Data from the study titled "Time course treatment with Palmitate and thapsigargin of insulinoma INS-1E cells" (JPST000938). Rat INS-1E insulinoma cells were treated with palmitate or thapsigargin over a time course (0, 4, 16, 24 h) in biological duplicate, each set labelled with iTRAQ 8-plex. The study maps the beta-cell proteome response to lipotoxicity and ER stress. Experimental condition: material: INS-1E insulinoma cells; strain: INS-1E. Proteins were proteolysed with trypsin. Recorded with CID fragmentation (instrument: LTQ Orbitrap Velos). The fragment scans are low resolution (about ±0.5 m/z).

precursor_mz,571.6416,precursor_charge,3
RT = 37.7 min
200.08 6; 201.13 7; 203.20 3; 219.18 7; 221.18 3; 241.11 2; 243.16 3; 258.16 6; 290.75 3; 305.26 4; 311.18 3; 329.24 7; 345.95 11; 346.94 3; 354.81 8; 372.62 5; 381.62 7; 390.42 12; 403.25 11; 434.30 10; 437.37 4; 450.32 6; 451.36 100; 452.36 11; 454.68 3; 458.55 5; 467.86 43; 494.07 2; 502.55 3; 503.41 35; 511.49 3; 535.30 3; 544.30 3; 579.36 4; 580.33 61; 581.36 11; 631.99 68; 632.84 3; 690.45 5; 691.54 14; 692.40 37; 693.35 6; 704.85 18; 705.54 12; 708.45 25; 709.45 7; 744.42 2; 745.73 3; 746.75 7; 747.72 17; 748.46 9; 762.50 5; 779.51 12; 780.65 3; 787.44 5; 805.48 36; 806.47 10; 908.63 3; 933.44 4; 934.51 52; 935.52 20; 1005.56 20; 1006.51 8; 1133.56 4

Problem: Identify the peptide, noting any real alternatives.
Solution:
1) [iTRAQ8plex]-EEEIEAQEK[iTRAQ8plex] | high

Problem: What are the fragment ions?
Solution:
| m/z | ion |
|---|---|
| 451.36 | y1 |
| 631.99 | b8^2 |
| 580.33 | y2 |
| 934.51 | b5 |
| 467.86 | b5^2 |
| 692.40 | b3 |
| 805.48 | b4 |
| 503.41 | b6^2 |
| 708.45 | y3 |
| 935.52 | b5 iso1 |
| 1005.56 | b6 |
| 779.51 | y4 |
| 390.42 | y4^2 |
| 403.25 | b4^2 |
| 581.36 | y2 iso1 |
| 452.36 | y1 iso1 |
| 806.47 | b4 iso1 |
| 434.30 | b1 |
| 1006.51 | b6 iso1 |
| 354.81 | y3^2 |
| 709.45 | y3 iso1 |
| 693.35 | b3 iso1 |
| 762.50 | y4-NH3 |
| 690.45 | y3-H2O |
| 787.44 | b4-H2O |
| 1133.56 | b7 |
| 535.30 | a2 |
| 511.49 | y6^2 |
| 780.65 | y4 iso1 |
| 908.63 | y5 |
| 290.75 | y2^2 |

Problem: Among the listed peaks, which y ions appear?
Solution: y1, y2, y3, y4, y5 and y6.

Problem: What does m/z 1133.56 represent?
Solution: The ion b7 gives the peak at m/z 1133.56; it corresponds to the first 7 residues (EEEIEAQ), charge 1+.